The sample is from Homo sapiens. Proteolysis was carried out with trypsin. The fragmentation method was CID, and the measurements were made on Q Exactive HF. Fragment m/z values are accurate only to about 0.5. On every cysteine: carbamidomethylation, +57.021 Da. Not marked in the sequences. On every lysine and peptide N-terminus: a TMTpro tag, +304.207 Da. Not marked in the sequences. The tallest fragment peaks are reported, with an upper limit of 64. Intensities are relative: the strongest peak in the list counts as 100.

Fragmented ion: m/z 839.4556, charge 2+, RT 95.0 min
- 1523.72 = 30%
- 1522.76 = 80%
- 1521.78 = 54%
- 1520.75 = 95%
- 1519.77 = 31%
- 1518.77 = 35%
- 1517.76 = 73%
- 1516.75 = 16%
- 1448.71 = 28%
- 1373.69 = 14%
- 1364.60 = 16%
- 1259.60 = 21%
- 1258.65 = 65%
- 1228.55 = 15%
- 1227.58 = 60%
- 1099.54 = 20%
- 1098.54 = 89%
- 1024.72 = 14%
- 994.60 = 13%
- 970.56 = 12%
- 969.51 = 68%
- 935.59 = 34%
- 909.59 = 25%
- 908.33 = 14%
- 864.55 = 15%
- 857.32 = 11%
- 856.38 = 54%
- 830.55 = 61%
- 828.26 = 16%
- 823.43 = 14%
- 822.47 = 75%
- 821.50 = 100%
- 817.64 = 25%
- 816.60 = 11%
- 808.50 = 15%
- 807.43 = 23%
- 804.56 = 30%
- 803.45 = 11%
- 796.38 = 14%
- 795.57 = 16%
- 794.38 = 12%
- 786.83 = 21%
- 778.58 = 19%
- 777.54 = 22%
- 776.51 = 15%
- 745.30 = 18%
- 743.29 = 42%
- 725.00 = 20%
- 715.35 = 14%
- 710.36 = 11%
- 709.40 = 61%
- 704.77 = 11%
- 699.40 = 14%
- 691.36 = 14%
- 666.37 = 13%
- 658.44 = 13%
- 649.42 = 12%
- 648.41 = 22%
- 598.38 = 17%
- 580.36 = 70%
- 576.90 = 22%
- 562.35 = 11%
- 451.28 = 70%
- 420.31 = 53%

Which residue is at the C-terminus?
Lysine, K.

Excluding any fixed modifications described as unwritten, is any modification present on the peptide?
No, there is none to report.

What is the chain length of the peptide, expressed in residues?
It has 8 residues.

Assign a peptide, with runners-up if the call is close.
DCYLLEEK [near certain, 99%]

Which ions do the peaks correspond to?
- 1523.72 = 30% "none"
- 1522.76 = 80% "none"
- 1521.78 = 54% "none"
- 1520.75 = 95% "none"
- 1519.77 = 31% "none"
- 1518.77 = 35% "none"
- 1517.76 = 73% "none"
- 1516.75 = 16% "none"
- 1448.71 = 28% "none"
- 1373.69 = 14% "none"
- 1364.60 = 16% "none"
- 1259.60 = 21% "y7 isotope"
- 1258.65 = 65% "y7"
- 1228.55 = 15% "b7 isotope"
- 1227.58 = 60% "b7"
- 1099.54 = 20% "none"
- 1098.54 = 89% "y6 or b6"
- 1024.72 = 14% "none"
- 994.60 = 13% "none"
- 970.56 = 12% "b5 isotope"
- 969.51 = 68% "b5"
- 935.59 = 34% "y5"
- 909.59 = 25% "none"
- 908.33 = 14% "none"
- 864.55 = 15% "none"
- 857.32 = 11% "b4 isotope"
- 856.38 = 54% "b4"
- 830.55 = 61% "p-H2O++"
- 828.26 = 16% "none"
- 823.43 = 14% "y4 isotope"
- 822.47 = 75% "y4"
- 821.50 = 100% "none"
- 817.64 = 25% "none"
- 816.60 = 11% "none"
- 808.50 = 15% "none"
- 807.43 = 23% "none"
- 804.56 = 30% "none"
- 803.45 = 11% "none"
- 796.38 = 14% "none"
- 795.57 = 16% "none"
- 794.38 = 12% "none"
- 786.83 = 21% "none"
- 778.58 = 19% "none"
- 777.54 = 22% "none"
- 776.51 = 15% "none"
- 745.30 = 18% "none"
- 743.29 = 42% "b3"
- 725.00 = 20% "none"
- 715.35 = 14% "a3"
- 710.36 = 11% "y3 isotope"
- 709.40 = 61% "y3"
- 704.77 = 11% "none"
- 699.40 = 14% "none"
- 691.36 = 14% "y3-H2O"
- 666.37 = 13% "none"
- 658.44 = 13% "none"
- 649.42 = 12% "none"
- 648.41 = 22% "none"
- 598.38 = 17% "none"
- 580.36 = 70% "y2"
- 576.90 = 22% "none"
- 562.35 = 11% "y2-H2O or b2-H2O"
- 451.28 = 70% "y1"
- 420.31 = 53% "b1"

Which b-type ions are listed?
b1, b3, b4, b5 and b7.

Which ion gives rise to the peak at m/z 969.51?
What appears at m/z 969.51 is b5, namely the first 5 residues (DCYLL), charge 1+.